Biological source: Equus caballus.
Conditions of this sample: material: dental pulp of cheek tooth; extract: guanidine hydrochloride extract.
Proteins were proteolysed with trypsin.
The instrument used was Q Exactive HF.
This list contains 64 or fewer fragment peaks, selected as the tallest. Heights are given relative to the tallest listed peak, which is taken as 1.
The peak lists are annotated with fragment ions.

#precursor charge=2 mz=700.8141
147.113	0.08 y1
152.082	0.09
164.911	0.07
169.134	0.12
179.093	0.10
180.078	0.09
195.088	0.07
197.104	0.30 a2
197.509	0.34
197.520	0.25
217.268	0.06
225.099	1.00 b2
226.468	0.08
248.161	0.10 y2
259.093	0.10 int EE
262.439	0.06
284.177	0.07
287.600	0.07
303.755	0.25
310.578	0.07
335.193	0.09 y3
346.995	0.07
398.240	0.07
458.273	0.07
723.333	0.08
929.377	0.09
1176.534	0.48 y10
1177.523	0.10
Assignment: HSPVEEEEESTK
Assignment confidence: 90%
Mods: none
Calculated mass: 1399.6103 Da
Bond coverage: 4 of 11
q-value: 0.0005
Observed mass: 1399.614 Da
Order not fixed by the main ion series: H1-S2, P3-E9